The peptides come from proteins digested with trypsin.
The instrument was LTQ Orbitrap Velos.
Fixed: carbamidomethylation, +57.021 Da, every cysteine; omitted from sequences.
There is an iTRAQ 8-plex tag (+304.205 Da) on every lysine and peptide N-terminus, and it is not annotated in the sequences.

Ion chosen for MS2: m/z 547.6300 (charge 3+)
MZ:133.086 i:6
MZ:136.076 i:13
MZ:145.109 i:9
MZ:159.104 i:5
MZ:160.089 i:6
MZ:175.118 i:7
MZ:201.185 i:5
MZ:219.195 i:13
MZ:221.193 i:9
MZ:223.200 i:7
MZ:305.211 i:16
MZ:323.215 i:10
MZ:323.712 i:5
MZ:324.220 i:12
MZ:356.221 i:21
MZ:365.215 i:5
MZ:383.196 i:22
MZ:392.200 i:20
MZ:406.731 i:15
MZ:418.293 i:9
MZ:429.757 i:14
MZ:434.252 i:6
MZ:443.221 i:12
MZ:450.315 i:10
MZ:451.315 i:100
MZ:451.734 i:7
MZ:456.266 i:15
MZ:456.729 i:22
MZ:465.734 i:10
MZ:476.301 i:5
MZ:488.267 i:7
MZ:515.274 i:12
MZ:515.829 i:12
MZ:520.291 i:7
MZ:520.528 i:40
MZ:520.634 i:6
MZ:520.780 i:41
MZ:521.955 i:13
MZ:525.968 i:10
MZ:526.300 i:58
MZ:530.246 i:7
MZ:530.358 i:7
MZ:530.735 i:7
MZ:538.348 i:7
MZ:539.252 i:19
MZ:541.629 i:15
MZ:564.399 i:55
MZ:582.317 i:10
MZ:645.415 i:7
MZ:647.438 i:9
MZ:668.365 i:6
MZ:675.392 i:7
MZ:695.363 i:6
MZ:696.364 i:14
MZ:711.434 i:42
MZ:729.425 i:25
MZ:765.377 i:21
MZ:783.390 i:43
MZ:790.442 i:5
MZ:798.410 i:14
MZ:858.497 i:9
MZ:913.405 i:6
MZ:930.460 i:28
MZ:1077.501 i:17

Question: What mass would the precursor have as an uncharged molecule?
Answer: Mass (neutral) 1639.868 Da, computed as (m/z − 1.00728) × 3.

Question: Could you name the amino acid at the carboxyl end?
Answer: Lysine [K].

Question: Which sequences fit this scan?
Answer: GGYNSFM[Oxidation]IK
Probability: 0.99

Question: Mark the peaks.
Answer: 136.076 = Y immonium, 305.211 = tag ion, 324.220 = y3-CH4SO++, 356.221 = y3++, 429.757 = y4++, 451.315 = y1, 526.300 = precursor-CH4SO+++, 541.629 = precursor-H2O+++, 564.399 = y2, 582.317 = b3, 647.438 = y3-CH4SO, 668.365 = a4, 696.364 = b4, 711.434 = y3, 765.377 = b5-H2O, 783.390 = b5, 858.497 = y4, 930.460 = b6, 1077.501 = b7

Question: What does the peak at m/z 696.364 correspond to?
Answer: The signal at m/z 696.364 corresponds to b4, namely the first 4 residues (GGYN), charge 1+.

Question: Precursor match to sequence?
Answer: From the calculated m/z, 547.6357, an error of -10.4 ppm follows.